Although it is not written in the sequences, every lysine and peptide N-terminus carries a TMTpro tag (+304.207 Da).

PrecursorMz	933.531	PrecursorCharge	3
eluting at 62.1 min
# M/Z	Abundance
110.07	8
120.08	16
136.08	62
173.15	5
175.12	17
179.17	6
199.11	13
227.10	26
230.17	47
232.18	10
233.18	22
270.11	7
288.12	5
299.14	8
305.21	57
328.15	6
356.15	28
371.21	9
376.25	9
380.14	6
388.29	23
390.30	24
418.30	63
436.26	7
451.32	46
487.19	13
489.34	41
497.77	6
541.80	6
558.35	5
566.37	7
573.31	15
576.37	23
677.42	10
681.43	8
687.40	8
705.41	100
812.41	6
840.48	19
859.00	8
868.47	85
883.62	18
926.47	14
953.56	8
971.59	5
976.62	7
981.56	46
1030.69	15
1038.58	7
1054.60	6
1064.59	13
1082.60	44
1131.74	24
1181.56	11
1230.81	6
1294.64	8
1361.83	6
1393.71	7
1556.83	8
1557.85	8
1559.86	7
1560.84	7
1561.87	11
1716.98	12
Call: LASEYLTPEEMVTFKK
Match probability: 0.99
Modified residues: only the fixed ones | Chemical formula: C110[13C]21H211N21[15N]6O36S | Cleavages seen: 13 of 15 | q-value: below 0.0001 | Species: Homo sapiens | Observed mass: 2797.571 Da | Order taken from the database: P8-E10
Identified fragments: 120.08 imm. F | 136.08 imm. Y | 199.11 int. TP | 227.10 int. PE | 270.11 int. ASE-H2O | 288.12 int. ASE | 305.21 whole tag | 328.15 int. TPE | 356.15 int. PEE | 380.14 int. SEY | 390.30 a1 | 418.30 b1 | 451.32 y1 | 487.19 int. PEEM | 489.34 b2 | 558.35 b3-H2O | 566.37 y4++ | 576.37 b3 | 677.42 a4 | 681.43 y6++ | 687.40 b4-H2O | 705.41 b4 | 840.48 a5 | 859.00 y9++ | 868.47 b5 | 883.62 y2 | 953.56 a6 | 981.56 b6 | 1030.69 y3 | 1038.58 y12-H2O++ | 1064.59 b7-H2O | 1082.60 b7 | 1131.74 y4 | 1230.81 y5 | 1716.98 y9

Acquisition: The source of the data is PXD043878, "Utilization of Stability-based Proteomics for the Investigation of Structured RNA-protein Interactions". The specimen is from Homo sapiens. Conditions of this sample: strain: LNCaP; material: nuclear lysate. Digestion protease: trypsin. MS/MS on Orbitrap Exploris 480, fragmentation by HCD.